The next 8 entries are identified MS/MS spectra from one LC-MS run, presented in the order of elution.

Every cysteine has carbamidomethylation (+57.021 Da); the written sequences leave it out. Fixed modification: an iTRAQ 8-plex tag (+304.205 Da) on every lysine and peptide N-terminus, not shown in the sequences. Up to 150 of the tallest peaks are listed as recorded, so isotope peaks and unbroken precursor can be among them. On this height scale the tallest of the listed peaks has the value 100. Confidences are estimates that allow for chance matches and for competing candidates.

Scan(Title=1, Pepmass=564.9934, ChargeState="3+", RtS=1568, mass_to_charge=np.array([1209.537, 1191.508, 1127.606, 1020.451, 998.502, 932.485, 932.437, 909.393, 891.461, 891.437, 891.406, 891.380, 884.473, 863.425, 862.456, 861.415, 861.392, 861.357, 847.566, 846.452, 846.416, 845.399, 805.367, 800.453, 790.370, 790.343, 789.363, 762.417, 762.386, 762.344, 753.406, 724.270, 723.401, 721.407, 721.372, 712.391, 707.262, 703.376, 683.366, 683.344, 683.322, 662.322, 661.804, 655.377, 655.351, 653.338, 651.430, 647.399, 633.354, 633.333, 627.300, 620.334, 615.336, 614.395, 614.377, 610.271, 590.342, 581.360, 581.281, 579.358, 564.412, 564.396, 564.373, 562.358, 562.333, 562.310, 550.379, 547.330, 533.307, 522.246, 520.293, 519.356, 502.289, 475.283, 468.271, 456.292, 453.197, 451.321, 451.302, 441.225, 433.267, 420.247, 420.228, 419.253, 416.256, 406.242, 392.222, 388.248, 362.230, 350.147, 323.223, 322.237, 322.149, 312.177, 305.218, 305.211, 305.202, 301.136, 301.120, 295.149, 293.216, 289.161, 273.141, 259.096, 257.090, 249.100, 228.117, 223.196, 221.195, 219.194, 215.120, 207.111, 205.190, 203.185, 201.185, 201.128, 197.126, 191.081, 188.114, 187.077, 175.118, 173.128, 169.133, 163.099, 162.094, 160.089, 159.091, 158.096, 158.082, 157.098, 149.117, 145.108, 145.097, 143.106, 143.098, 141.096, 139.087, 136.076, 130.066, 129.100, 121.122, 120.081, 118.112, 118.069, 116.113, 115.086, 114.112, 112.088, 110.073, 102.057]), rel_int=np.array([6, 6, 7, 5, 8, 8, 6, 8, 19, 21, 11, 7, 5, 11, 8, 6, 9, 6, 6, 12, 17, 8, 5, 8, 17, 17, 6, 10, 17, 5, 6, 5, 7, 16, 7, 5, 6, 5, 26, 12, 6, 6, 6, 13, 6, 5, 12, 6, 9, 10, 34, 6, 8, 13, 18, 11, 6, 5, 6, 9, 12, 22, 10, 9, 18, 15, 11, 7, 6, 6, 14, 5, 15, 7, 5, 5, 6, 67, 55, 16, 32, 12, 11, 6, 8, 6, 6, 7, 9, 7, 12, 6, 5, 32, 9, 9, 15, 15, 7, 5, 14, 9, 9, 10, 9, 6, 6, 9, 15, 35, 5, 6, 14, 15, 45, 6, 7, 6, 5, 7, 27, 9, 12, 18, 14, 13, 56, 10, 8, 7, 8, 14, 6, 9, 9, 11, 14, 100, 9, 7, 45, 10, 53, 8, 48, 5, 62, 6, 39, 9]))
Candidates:
* GGTYYPVTVK: 0.99
Intensity explained: 25%
Backbone bonds with an ion: 8 of 9
Protein: methylcrotonoyl-CoA carboxylase (MCCC2, A0ABI8ABF5)
Precursor neutral mass: 1691.958 Da
Peak annotations: 114.112 reporter ion; 116.113 reporter ion; 118.112 reporter ion; 121.122 reporter ion; 136.076 imm(Y); 305.211 whole tag; 362.230 b1; 419.253 b2; 451.321 y1; 502.289 b3-H2O; 520.293 b3; 550.379 y2; 651.430 y3; 683.366 b4; 846.416 b5

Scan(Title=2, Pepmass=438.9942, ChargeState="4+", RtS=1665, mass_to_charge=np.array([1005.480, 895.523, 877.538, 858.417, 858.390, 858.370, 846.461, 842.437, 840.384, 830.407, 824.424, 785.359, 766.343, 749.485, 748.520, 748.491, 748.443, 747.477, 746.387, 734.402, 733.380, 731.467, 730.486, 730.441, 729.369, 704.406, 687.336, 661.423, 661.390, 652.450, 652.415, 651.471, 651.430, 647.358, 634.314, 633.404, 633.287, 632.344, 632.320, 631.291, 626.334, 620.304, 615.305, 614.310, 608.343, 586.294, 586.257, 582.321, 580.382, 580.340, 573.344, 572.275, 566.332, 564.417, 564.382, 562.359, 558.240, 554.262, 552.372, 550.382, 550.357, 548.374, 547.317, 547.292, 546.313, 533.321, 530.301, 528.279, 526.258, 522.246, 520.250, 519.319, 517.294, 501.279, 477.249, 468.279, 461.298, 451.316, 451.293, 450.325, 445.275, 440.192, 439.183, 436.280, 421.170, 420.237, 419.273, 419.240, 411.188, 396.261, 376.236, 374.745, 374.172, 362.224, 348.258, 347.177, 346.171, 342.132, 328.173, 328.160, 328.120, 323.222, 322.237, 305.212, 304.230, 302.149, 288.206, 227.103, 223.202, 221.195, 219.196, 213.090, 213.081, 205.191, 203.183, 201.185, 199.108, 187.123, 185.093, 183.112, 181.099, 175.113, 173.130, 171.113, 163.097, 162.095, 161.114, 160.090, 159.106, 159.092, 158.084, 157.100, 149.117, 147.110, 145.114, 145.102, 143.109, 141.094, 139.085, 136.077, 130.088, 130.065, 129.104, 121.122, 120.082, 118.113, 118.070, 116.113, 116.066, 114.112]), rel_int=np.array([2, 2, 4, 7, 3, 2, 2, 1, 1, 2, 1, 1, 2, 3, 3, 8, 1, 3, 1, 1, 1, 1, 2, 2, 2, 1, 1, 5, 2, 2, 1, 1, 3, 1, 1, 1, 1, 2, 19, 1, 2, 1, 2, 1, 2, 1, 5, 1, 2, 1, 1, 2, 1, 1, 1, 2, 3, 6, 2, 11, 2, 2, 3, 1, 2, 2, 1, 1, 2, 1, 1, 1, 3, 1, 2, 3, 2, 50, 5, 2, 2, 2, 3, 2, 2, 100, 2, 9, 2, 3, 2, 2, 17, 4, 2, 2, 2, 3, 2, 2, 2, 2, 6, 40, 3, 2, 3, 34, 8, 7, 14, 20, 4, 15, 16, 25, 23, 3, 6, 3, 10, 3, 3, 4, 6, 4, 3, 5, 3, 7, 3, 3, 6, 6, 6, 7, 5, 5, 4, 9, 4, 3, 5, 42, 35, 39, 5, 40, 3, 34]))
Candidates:
* DPDPEFPTVK: 0.99
Intensity explained: 45%
Backbone bonds with an ion: 9 of 9
Protein: Phosphoglucomutase 2 (PGM2, A0ABI7YVM4)
Precursor neutral mass: 1751.948 Da
Peak annotations: 114.112 reporter ion; 116.113 reporter ion; 118.113 reporter ion; 121.122 reporter ion; 305.212 whole tag; 374.172 int PEF; 374.745 y4^2; 420.237 b1; 439.183 int PDPE; 451.316 y1; 517.294 b2; 550.382 y2; 614.310 b3-H2O; 632.320 b3; 651.430 y3; 729.369 b4; 730.486 y4-H2O; 731.467 y4-NH3; 748.491 y4; 858.417 b5; 877.538 y5-H2O; 1005.480 b6

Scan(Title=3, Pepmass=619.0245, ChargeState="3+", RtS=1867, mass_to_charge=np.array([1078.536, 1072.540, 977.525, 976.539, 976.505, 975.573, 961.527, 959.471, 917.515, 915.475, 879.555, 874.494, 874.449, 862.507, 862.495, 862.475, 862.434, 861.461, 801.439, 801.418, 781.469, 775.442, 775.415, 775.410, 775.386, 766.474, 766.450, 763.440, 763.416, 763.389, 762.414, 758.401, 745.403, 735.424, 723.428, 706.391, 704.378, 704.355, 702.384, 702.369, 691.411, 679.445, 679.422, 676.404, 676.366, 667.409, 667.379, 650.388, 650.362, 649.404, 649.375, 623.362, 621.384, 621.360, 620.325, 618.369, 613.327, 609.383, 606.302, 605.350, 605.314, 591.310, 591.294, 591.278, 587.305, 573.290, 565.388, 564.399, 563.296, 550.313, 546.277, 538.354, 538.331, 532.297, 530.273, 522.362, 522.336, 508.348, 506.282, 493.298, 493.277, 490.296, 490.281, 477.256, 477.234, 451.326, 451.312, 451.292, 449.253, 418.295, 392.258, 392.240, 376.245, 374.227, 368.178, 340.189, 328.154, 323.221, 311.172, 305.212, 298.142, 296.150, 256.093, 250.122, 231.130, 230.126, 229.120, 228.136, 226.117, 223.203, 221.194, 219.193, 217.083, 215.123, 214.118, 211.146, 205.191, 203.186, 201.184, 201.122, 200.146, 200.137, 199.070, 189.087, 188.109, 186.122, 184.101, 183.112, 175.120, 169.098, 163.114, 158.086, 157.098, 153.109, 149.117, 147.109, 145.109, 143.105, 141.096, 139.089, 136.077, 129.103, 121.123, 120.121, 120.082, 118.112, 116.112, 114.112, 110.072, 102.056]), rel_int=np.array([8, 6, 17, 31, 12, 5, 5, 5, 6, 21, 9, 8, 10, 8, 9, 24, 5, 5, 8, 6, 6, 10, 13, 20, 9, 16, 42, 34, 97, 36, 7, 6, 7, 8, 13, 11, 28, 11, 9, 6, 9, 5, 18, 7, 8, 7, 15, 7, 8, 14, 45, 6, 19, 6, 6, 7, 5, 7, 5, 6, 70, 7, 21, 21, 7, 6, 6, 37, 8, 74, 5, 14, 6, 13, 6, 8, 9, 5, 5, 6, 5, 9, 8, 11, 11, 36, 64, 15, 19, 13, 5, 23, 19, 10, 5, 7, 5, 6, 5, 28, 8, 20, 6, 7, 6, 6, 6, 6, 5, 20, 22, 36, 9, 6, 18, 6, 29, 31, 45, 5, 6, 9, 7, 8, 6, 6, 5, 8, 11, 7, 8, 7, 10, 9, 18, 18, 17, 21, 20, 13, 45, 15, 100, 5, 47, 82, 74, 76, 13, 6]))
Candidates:
* STGVNVNISDLK: 0.99
Intensity explained: 36%
Backbone bonds with an ion: 10 of 11
Protein: GP-PDE domain-containing protein (GDPD1, A0ABI7Z857)
Precursor neutral mass: 1854.052 Da
Peak annotations: 114.112 reporter ion; 116.112 reporter ion; 118.112 reporter ion; 120.121 reporter ion; 121.123 reporter ion; 305.212 whole tag; 392.240 b1; 451.312 y1; 532.297 b3-H2O; 550.313 b3; 564.399 y2; 621.384 a4; 649.375 b4; 679.422 y3; 735.424 a5; 745.403 b5-H2O; 763.416 b5; 766.450 y4; 862.495 b6; 862.507 y5-NH3; 879.555 y5; 975.573 y6-H2O; 976.539 b7
Probable second peptide in the scan: ANDPVNYLESK (3+), giving 605.314 b3; 702.369 b4; 915.475 b6; 1078.536 b7

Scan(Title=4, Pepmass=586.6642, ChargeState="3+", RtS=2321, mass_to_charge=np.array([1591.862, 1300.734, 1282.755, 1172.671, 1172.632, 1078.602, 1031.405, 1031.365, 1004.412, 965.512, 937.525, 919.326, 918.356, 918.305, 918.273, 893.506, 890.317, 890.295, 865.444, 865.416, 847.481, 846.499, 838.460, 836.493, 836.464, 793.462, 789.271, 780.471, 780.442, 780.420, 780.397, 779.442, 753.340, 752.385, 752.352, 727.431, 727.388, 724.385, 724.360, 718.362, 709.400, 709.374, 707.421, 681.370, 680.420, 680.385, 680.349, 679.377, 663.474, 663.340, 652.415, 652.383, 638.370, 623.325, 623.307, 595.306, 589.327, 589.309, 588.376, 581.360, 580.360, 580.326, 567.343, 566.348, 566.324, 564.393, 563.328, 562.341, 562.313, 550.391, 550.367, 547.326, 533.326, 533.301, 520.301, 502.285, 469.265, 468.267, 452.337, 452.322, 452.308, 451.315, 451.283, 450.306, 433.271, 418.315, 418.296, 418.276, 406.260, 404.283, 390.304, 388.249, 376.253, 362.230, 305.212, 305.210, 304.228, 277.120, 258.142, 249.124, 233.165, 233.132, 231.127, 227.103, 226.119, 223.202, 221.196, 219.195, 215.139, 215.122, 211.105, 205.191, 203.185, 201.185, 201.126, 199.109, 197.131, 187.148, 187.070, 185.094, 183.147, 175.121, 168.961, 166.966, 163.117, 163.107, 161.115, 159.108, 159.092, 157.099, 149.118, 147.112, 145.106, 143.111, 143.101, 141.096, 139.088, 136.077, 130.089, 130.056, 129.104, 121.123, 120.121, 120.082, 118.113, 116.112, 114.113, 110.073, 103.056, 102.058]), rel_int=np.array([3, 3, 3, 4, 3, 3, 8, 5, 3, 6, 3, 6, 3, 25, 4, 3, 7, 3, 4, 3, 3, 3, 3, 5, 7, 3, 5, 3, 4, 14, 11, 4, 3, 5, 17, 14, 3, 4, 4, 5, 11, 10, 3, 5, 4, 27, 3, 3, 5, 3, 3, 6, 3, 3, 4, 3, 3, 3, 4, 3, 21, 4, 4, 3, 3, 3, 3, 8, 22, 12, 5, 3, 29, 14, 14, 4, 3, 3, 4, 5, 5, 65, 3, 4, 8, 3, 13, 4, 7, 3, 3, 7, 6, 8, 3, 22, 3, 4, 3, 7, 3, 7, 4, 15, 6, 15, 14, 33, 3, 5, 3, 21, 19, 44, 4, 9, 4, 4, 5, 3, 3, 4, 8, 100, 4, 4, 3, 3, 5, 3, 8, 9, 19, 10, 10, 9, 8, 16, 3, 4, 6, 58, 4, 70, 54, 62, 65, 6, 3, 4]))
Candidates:
* IDFVGELNDK: 0.90
Intensity explained: 29%
Backbone bonds with an ion: 9 of 9
Protein: Aminopeptidase (NPEPPS, A0ABI7XWW4)
Precursor neutral mass: 1756.971 Da
Peak annotations: 114.113 reporter ion; 116.112 reporter ion; 118.113 reporter ion; 120.121 reporter ion; 121.123 reporter ion; 305.212 whole tag; 390.304 a1; 418.296 b1; 451.315 y1; 452.322 y1 M+1; 533.326 b2; 566.348 y2; 652.383 a3; 680.385 b3; 779.442 b4; 793.462 y4; 836.493 b5; 937.525 a6; 965.512 b6; 1078.602 b7

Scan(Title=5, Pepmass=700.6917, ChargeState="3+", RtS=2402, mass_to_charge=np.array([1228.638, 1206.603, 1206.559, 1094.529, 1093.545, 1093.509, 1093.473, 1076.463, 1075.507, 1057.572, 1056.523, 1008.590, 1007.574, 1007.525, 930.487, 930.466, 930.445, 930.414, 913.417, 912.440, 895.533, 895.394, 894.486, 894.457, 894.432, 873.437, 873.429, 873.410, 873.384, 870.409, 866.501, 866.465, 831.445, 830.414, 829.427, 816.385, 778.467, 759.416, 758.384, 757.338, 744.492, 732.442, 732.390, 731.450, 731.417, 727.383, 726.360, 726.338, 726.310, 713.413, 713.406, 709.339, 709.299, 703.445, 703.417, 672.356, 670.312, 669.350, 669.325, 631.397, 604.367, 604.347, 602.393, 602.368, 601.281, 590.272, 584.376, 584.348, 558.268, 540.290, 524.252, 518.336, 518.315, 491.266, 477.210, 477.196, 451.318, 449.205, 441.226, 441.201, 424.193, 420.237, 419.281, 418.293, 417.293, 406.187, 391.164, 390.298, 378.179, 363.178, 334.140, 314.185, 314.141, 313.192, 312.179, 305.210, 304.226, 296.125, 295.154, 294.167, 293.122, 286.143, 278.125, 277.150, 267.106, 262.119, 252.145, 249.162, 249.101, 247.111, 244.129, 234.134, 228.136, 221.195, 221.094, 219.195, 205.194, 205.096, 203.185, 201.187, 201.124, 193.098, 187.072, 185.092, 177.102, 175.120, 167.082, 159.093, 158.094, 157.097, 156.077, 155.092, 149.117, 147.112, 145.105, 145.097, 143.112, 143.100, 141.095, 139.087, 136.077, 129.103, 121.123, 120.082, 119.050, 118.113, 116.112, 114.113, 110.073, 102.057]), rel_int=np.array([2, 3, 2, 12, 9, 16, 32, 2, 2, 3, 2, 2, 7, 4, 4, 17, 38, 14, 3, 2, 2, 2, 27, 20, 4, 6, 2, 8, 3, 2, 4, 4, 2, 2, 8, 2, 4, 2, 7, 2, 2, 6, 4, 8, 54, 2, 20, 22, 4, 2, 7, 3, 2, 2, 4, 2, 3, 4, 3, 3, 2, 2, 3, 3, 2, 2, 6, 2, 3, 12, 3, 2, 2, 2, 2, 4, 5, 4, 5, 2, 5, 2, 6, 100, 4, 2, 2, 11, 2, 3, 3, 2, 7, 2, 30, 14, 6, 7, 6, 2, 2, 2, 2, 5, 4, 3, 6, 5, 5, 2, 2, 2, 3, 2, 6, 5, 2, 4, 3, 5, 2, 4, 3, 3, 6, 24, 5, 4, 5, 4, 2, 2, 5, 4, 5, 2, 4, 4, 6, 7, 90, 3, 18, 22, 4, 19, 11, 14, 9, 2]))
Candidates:
* LPSEYIYGFGEVEHR: 0.99
Intensity explained: 57%
Backbone bonds with an ion: 13 of 14
Protein: P-type domain-containing protein (SI, A0ABI7WVT0)
Precursor neutral mass: 2099.053 Da
Peak annotations: 110.073 imm(H); 114.113 reporter ion; 116.112 reporter ion; 118.113 reporter ion; 121.123 reporter ion; 136.077 imm(Y); 157.097 int PS-CO; 158.094 y1-NH3; 167.082 int PS-H2O; 175.120 y1; 177.102 int GF-CO; 185.092 int PS; 187.072 int GE; 193.098 int YG-CO; 205.096 int GF; 221.094 int YG; 262.119 int GFG; 286.143 int GEV; 294.167 y2-H2O; 295.154 y2-NH3; 312.179 y2; 334.140 int FGE; 390.298 a1; 391.164 int GFGE; 418.293 b1; 424.193 y3-NH3; 441.226 y3; 477.196 int PSEY; 540.290 y4; 584.376 b3-H2O; 602.393 b3; 669.325 y5; 709.339 y6-NH3; 713.406 b4-H2O; 726.360 y6; 731.417 b4; 866.501 a5; 873.410 y7; 894.486 b5; 912.440 y8-H2O; 913.417 y8-NH3; 930.445 y8; 1007.574 b6; 1075.507 y9-H2O; 1076.463 y9-NH3; 1093.509 y9; 1206.603 y10

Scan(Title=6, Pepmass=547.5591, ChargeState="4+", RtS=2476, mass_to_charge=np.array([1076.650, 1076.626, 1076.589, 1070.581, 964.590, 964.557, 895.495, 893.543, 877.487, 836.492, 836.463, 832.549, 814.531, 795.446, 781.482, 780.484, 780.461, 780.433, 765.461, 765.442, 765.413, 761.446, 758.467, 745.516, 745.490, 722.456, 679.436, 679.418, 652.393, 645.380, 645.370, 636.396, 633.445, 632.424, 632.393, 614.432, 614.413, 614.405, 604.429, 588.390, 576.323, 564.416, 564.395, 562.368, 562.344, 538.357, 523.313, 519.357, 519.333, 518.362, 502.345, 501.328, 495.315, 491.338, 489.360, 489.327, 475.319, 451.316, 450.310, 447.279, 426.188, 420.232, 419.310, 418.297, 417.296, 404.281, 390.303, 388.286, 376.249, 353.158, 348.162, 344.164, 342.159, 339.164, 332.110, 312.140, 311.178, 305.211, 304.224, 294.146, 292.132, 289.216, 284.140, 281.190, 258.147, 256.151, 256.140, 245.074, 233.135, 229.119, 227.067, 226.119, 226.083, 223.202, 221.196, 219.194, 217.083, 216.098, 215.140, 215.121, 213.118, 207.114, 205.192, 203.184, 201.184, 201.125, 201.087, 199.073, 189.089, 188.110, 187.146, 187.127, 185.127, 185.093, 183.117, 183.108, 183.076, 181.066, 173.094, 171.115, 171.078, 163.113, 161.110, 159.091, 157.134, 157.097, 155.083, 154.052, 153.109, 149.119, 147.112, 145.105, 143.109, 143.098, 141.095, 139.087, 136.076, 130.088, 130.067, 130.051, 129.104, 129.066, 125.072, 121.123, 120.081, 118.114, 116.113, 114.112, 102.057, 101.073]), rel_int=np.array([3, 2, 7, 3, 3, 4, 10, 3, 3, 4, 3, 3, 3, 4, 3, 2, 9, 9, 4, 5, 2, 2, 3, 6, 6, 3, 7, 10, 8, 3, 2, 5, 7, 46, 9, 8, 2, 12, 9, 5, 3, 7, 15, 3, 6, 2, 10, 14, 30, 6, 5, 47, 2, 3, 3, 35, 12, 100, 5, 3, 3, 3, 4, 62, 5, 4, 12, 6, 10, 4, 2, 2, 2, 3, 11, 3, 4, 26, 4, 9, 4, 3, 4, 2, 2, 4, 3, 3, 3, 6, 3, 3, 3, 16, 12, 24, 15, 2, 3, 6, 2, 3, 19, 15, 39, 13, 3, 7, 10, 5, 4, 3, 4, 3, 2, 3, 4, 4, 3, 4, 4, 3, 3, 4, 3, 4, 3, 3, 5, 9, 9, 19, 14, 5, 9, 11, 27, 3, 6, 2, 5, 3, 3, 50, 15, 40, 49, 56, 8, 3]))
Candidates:
* IAYQLAVEAESEQK: 0.90
Intensity explained: 32%
Backbone bonds with an ion: 8 of 13
Protein: Coatomer subunit beta' (COPB2, A0ABI7XSD1)
Precursor neutral mass: 2186.207 Da
Peak annotations: 114.112 reporter ion; 116.113 reporter ion; 118.114 reporter ion; 136.076 imm(Y); 305.211 whole tag; 390.303 a1; 418.297 b1; 451.316 y1; 489.327 b2; 562.344 y2-NH3; 652.393 b3; 780.461 b4; 795.446 y4; 893.543 b5; 964.557 b6

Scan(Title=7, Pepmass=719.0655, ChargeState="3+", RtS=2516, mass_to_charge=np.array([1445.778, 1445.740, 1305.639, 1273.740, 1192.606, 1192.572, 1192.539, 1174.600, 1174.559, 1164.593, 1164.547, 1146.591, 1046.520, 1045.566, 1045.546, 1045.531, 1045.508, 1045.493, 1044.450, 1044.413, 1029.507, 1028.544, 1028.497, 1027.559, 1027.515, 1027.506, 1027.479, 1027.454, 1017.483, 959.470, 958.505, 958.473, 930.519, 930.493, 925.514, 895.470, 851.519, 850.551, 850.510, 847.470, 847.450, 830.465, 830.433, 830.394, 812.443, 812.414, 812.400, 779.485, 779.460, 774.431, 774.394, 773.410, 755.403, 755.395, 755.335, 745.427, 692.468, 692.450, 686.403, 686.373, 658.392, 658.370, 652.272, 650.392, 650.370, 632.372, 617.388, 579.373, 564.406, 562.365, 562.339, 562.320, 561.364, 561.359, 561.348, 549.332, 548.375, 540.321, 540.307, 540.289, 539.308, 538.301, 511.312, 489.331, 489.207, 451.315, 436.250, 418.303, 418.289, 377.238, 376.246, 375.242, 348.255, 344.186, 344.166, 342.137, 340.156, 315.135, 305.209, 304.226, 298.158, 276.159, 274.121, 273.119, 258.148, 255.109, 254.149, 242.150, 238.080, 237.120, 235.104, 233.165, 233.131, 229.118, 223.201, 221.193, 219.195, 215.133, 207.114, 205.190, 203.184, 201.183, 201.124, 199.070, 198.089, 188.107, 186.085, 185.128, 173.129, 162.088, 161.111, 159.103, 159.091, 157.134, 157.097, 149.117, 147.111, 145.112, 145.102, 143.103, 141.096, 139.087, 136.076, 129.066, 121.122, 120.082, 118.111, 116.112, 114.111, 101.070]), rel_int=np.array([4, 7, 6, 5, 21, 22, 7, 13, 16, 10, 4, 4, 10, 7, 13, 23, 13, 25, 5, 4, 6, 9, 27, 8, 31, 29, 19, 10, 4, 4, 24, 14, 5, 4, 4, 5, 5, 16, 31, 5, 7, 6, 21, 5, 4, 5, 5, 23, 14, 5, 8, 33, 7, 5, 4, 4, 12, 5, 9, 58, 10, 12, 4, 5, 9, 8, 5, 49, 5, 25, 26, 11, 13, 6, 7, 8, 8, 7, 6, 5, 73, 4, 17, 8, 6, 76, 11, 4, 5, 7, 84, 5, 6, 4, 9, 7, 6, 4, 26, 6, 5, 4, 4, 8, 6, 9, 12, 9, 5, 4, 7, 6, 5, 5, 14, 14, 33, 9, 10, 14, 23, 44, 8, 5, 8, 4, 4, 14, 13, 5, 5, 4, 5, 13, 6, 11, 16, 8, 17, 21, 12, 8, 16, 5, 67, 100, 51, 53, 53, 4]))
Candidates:
* AYFSGQSFIASIQK: 0.99
Intensity explained: 49%
Backbone bonds with an ion: 13 of 13
Protein: Laminin subunit alpha 4 (LAMA4, A0ABI7VX17)
Precursor neutral mass: 2154.175 Da
Peak annotations: 101.070 imm(Q); 114.111 reporter ion; 116.112 reporter ion; 118.111 reporter ion; 121.122 reporter ion; 136.076 imm(Y); 157.134 int IA-CO; 173.129 int SI-CO; 185.128 int IA; 186.085 int GQ; 201.124 int SI; 242.150 int IQ; 255.109 int SGQ-H2O; 273.119 int SGQ; 305.209 whole tag; 348.255 a1; 376.246 b1; 451.315 y1; 511.312 a2; 539.308 b2; 540.307 b2 M+1; 561.364 y2-H2O; 562.339 y2-NH3; 579.373 y2; 658.392 a3; 686.373 b3; 692.468 y3; 755.403 b4-H2O; 773.410 b4; 779.485 y4; 812.414 b5-H2O; 830.433 b5; 850.510 y5; 851.519 y5 M+1; 930.493 a6; 958.505 b6; 1027.515 b7-H2O; 1045.531 b7; 1164.593 a8; 1174.600 b8-H2O; 1192.606 b8; 1445.740 b11-H2O

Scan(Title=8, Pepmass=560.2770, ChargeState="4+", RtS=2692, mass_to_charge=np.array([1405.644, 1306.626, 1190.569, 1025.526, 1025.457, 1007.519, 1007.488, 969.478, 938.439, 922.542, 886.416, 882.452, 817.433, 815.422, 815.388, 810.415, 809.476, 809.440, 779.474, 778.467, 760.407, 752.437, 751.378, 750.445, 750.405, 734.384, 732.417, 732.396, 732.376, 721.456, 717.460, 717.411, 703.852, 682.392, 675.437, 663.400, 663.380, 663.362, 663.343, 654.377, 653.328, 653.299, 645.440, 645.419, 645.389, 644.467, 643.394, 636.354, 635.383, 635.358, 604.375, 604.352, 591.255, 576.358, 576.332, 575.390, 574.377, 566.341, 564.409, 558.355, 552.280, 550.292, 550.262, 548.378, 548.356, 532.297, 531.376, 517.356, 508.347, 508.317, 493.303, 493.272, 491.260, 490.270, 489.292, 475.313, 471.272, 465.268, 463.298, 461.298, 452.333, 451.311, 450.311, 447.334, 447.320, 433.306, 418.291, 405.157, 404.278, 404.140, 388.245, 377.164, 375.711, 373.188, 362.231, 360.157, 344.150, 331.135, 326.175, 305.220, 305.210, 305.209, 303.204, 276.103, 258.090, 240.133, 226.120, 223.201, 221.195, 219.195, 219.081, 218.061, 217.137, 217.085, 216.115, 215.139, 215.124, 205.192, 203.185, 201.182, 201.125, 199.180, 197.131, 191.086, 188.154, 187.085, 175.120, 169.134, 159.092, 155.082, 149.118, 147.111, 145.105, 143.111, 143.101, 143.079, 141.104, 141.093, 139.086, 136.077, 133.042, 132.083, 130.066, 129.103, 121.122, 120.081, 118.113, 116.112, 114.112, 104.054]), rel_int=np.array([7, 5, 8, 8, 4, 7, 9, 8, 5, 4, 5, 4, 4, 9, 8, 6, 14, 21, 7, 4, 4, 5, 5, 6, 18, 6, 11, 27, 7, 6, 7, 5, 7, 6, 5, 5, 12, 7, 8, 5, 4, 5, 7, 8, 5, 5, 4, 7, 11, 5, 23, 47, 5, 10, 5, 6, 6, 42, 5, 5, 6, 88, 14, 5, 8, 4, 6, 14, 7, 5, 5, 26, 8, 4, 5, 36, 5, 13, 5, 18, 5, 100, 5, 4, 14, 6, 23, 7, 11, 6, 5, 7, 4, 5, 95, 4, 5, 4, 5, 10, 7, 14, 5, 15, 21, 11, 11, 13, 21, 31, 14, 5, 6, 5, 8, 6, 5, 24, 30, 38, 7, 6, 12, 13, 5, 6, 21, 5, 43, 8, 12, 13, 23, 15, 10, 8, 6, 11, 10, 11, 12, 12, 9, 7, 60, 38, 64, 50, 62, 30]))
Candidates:
* GMGLSMGSMICGWDK: 0.99
Intensity explained: 40%
Backbone bonds with an ion: 9 of 14
Protein: Proteasome subunit beta (PSMB8, A0A2D0UUN5)
Precursor neutral mass: 2237.079 Da
Peak annotations: 104.054 imm(M); 114.112 reporter ion; 116.112 reporter ion; 118.113 reporter ion; 121.122 reporter ion; 133.042 imm(C(cam)); 159.092 imm(W); 305.210 whole tag; 362.231 b1; 405.157 int MIC; 433.306 y1-H2O; 451.311 y1; 493.272 b2; 550.292 b3; 566.341 y2; 635.383 a4; 663.380 b4; 732.396 b5-H2O; 750.405 b5; 809.440 y4; 969.478 y5; 1007.488 b8-H2O

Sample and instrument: The sample under study is from Felis catus. Recorded for this sample: time: 7 days post-infection. Digested with trypsin. Measured on TripleTOF 5600.